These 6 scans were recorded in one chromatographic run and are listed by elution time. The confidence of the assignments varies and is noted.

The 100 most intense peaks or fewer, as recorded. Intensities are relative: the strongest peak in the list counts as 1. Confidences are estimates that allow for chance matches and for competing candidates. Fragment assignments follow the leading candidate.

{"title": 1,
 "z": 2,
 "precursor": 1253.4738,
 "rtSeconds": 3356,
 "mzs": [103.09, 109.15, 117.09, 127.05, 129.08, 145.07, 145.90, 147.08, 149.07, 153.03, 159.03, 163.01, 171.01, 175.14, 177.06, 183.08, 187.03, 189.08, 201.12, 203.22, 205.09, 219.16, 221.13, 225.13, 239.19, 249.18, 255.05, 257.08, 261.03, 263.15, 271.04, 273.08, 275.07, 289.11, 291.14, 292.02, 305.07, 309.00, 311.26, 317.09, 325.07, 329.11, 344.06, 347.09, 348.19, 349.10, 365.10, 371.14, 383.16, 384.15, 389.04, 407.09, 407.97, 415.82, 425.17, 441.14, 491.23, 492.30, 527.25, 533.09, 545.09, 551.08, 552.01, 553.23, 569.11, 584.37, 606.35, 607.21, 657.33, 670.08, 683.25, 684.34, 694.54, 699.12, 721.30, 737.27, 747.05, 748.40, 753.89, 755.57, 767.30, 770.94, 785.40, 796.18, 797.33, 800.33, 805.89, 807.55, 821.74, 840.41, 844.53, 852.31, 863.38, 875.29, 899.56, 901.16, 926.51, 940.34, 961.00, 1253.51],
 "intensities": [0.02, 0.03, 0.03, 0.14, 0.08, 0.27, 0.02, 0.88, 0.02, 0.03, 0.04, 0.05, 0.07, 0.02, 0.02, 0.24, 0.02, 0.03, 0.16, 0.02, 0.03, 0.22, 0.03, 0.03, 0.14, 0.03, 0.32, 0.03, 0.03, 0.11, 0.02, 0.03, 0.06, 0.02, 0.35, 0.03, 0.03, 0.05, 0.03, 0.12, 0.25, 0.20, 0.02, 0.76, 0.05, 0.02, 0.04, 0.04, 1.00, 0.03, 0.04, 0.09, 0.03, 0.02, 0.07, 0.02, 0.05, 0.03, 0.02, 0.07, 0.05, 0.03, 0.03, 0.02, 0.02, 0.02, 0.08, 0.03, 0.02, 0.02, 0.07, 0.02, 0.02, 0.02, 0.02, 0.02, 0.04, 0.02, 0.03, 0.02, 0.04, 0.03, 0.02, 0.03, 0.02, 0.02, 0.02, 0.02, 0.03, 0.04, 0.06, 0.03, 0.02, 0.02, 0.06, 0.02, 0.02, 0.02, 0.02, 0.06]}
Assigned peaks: no ion series assigned
Best candidate: unidentified

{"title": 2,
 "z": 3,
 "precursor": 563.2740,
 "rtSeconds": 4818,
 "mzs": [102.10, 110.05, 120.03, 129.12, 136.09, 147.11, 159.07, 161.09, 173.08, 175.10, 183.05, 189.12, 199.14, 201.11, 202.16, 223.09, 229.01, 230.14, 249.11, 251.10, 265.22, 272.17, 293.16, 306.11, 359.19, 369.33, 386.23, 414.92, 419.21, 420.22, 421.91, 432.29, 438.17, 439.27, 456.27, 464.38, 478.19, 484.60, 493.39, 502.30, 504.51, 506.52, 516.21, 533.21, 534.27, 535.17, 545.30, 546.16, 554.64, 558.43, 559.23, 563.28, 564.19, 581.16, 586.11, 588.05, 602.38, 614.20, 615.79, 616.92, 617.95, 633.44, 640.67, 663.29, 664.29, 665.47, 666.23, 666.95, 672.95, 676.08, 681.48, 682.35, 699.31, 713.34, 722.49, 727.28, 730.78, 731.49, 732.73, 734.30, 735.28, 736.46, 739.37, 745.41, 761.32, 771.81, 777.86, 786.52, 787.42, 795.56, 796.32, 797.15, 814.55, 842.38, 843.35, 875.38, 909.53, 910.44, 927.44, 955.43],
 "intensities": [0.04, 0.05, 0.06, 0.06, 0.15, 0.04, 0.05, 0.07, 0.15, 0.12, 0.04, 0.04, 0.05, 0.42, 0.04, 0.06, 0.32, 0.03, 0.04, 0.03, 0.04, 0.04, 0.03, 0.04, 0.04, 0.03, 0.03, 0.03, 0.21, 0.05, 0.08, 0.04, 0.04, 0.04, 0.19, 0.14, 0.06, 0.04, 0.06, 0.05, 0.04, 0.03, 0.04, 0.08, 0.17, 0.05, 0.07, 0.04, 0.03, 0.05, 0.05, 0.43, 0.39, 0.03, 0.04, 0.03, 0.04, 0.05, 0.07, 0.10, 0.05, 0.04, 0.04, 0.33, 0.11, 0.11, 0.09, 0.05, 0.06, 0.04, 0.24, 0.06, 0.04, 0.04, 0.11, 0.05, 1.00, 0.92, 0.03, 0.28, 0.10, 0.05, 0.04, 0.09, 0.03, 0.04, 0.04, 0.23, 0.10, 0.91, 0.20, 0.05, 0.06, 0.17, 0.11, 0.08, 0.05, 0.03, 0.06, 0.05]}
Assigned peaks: no ion series assigned
Best candidate: unidentified

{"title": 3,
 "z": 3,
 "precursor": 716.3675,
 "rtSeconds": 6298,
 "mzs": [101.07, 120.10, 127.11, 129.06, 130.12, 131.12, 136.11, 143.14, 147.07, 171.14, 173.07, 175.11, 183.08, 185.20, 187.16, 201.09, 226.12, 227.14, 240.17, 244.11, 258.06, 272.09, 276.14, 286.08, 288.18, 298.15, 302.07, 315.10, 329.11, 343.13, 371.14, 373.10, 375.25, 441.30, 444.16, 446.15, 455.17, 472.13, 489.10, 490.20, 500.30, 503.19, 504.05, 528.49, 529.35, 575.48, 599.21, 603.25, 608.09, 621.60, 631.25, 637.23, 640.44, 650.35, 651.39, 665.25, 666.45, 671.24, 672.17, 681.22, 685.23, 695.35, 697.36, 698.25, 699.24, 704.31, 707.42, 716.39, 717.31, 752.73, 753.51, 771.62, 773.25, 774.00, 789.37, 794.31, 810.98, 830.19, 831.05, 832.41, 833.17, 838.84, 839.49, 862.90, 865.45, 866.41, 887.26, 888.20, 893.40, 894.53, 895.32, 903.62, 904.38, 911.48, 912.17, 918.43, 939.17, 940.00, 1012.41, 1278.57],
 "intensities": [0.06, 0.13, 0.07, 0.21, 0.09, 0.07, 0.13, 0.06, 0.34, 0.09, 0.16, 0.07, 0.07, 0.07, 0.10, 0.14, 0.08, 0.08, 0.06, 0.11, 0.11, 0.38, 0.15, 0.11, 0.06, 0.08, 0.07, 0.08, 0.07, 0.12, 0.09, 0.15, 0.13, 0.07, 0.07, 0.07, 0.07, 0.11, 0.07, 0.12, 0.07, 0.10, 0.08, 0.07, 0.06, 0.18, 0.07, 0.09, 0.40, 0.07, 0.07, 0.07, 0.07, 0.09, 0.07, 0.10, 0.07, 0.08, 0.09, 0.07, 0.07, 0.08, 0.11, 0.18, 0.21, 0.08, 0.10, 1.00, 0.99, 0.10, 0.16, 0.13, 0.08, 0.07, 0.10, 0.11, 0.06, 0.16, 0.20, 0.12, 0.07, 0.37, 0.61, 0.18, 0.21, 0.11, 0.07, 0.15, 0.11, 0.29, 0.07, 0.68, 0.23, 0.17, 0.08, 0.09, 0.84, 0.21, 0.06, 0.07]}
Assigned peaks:
b17^2+: 865.45
y15^2+: 831.05
a2: 173.07
b4: 373.10
y16^2+: 888.20
b2: 201.09
y11^2+: 603.25
b3: 302.07
y1: 175.11
b2-18: 183.08
b2^2+: 101.07
Best candidate: SITANLTKNGGSSPLC[+57.0215]KDQR
P(correct): 50%

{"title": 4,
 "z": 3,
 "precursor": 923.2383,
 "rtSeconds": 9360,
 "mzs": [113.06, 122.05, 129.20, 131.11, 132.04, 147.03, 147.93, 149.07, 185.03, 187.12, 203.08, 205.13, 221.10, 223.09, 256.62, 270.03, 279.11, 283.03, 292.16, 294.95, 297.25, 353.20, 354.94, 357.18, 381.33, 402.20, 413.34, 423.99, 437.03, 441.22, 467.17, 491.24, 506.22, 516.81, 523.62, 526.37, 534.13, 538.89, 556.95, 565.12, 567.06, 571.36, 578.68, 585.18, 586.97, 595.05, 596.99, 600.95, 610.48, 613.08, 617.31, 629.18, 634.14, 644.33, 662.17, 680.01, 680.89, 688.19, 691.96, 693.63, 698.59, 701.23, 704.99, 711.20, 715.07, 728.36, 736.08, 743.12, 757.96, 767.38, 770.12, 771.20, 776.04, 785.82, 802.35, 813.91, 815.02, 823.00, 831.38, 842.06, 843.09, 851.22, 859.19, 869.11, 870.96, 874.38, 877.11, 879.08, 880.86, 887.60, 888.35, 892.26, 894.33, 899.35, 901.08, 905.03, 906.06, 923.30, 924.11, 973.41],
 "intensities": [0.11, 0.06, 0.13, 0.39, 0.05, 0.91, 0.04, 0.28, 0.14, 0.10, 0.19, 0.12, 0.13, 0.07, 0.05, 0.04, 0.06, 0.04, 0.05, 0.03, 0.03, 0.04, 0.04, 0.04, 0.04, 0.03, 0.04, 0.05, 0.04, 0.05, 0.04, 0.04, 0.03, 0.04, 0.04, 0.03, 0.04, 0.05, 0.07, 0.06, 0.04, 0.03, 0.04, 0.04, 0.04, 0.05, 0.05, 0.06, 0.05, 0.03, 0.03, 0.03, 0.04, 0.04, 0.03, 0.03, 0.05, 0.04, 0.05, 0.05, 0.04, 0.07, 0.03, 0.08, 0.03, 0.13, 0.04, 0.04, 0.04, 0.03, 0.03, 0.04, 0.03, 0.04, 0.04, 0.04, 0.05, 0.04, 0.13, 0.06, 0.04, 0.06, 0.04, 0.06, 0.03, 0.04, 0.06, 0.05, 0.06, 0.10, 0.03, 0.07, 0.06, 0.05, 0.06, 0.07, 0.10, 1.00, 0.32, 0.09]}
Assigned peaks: no ion series assigned
Best candidate: unassigned

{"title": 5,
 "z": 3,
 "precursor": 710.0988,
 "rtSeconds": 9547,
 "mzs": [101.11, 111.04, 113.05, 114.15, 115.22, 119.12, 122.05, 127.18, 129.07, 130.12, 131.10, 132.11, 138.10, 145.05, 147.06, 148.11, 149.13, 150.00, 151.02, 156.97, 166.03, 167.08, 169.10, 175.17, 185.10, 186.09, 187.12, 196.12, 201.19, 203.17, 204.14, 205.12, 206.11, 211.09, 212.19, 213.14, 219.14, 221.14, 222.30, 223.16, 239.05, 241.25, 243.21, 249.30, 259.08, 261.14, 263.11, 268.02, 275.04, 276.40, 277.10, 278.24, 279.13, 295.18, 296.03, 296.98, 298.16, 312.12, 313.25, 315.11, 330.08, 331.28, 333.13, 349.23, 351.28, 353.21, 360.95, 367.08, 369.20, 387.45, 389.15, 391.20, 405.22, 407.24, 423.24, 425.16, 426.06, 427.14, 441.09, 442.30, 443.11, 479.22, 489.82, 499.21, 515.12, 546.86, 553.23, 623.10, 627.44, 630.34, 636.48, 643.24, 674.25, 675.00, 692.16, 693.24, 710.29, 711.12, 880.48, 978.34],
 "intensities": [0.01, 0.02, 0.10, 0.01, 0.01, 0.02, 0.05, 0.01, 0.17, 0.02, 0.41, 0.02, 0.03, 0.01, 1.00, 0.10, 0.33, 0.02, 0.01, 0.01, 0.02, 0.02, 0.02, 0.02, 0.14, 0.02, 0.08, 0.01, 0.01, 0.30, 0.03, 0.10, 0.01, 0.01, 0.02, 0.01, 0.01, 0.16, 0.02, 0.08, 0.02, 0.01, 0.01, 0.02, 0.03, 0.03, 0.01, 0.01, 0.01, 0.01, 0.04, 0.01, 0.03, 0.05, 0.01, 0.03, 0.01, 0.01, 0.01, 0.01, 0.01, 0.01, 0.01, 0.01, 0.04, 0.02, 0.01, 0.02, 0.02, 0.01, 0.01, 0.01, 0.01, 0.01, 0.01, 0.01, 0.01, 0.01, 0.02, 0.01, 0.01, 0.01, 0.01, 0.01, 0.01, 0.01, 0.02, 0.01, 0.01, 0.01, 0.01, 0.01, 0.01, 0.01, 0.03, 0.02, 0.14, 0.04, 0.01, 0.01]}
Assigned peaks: no ion series assigned
Best candidate: no confident match

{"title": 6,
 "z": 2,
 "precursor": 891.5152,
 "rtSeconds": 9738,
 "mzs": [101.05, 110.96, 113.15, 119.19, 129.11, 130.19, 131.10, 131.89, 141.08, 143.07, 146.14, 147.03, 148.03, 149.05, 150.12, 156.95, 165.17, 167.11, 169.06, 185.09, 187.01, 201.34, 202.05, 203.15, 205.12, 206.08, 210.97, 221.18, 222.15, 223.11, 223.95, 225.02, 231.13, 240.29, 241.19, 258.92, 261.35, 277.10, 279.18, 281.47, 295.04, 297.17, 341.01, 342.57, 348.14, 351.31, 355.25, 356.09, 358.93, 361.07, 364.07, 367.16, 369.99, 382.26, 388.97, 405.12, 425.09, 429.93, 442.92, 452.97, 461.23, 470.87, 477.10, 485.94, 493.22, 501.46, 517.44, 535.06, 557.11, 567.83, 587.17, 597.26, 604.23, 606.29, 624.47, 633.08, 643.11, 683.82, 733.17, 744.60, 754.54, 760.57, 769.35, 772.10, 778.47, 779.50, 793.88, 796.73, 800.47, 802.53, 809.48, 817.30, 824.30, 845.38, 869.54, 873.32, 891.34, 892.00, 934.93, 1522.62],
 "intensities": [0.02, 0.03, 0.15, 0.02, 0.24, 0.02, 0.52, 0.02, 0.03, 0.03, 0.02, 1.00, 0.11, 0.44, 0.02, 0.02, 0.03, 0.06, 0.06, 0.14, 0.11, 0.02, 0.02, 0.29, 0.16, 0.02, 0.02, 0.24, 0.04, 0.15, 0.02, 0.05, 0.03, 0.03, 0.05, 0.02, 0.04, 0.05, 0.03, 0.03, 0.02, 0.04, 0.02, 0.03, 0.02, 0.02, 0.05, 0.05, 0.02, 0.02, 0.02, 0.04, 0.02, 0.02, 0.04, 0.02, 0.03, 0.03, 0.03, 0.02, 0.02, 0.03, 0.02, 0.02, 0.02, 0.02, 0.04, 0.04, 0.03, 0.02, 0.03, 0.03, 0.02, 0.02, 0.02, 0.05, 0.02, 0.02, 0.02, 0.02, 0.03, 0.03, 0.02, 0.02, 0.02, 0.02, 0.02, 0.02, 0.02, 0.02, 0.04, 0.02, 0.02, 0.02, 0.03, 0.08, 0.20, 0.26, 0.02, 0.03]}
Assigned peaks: no ion series assigned
Best candidate: none found

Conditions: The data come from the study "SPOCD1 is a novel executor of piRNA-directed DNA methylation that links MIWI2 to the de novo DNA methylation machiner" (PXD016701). The sample under study is from Mus musculus. Experimental condition: material: foetal testis; time: embryonic day 16.5; genotype: Spocd1 HA-tagged (Spocd1HA/+); treatment: benzonase; extract: anti-HA immunoprecipitation. Protein digestion was performed with trypsin. Recorded with HCD fragmentation (instrument: Orbitrap Fusion Lumos). Fragments were measured at unit resolution, so match them within 0.5 m/z.